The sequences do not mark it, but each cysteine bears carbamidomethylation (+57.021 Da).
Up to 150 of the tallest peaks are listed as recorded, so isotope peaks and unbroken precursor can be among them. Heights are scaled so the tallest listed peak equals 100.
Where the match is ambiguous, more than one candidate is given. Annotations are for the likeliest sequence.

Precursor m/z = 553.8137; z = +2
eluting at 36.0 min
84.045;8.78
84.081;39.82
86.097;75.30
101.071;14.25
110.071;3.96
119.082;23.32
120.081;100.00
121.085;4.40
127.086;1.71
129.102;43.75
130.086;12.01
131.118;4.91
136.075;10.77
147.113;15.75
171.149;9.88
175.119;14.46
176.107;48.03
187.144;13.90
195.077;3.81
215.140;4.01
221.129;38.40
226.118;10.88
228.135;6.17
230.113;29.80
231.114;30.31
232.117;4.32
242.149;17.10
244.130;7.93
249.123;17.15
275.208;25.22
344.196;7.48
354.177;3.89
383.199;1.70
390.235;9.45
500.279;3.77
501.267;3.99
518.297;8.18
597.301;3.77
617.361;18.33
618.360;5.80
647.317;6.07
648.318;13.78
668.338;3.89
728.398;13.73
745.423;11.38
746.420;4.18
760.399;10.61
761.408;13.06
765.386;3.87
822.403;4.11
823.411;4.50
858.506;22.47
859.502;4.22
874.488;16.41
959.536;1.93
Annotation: y1 +K at 147.113 | y2 +K at 275.208 | y3 +D at 390.235 | y4 +Q at 518.297 | y5 +V at 617.361 | y6 +Q at 745.423 | y7 +L at 858.506 | b2 +FT at 249.123 | y1-H2O at 129.102 | y1-NH3 at 130.086 | y4-H2O at 500.279 | y4-NH3 at 501.267 | y6-NH3 at 728.398 | b2-H2O at 231.114 | b3-H2O at 344.196 | a2 at 221.129 | internal TL-CO at 187.144 | internal TL at 215.140 | internal QV at 228.135 | internal LQ at 242.149 | internal DK at 244.130 | imm(Q-NH3) at 84.045 | imm(K-NH3) at 84.081 | imm(L/I) at 86.097 | imm(Q) at 101.071 | imm(F) at 120.081 | imm(F) isotope at 121.085 | b2-H2O isotope at 232.117 | y5 isotope at 618.360 | y6 isotope at 746.420 | y7 isotope at 859.502
Matches:
* FTLQVQDKK | 0.99
Error: -0.3 ppm
Share of listed intensity explained: 70%
Cleavages seen: 7 of 8
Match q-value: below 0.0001
Order taken from the database: F1-T2

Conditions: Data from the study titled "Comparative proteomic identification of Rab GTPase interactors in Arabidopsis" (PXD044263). The specimen is from Arabidopsis thaliana. The study sought candidate interactors of post-Golgi Rab GTPases in Arabidopsis roots. GFP-tagged RAB-A5c, RAB-A2a and RAB-G3f were pulled down with anti-GFP beads from crosslinked microsomes, with untagged wild-type Col-0 plants as control, about three replicates per line. Interactor lists were ranked by comparing the proteomes. Cleaved with trypsin. The measurements were made on Q Exactive.